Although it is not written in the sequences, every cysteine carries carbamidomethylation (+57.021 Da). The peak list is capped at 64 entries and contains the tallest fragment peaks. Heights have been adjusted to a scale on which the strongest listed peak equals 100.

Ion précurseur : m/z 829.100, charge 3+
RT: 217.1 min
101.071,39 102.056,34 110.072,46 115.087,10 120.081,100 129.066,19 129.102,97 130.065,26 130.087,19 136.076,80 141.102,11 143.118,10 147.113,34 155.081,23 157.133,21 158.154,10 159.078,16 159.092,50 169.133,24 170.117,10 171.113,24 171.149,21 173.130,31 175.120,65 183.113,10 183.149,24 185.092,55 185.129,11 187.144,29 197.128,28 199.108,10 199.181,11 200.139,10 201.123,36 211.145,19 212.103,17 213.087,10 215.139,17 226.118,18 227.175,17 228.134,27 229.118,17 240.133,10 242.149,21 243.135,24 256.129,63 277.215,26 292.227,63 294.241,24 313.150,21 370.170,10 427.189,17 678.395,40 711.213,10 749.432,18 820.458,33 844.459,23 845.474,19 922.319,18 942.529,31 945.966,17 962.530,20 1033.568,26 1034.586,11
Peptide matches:
  [Acetyl]-AAAGGGGPGTAVGATGSGIAAAAAGLAVYR (fairly confident)
Chemical formula: C106H173N33O36; Theoretical neutral mass: 2484.2721 Da; Intensity explained: 30%; Cleavages seen: 11 of 29; Protein match: SWI/SNF complex subunit SMARCC1 (SMARCC1, Q92922); Position in protein: 3-32; Neutral mass: 2484.278 Da; Order taken from the database: A1-A2, G7-I19, G25-Y29
Peak annotations:
136.076	imm(Y)
175.120	y1
185.092	b2
212.103	GGP internal
228.134	a3
242.149	GIA internal
256.129	b3
313.150	b4
370.170	b5
427.189	b6
678.395	y6
749.432	y7
820.458	y8
962.530	y10
1033.568	y11

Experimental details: Source species: Homo sapiens. Sample details: material: peripheral blood mononuclear cells; treatment: untreated control; extract: nuclear proteins; method: Q Exactive LC-MS/MS. Fragmentation was carried out by HCD.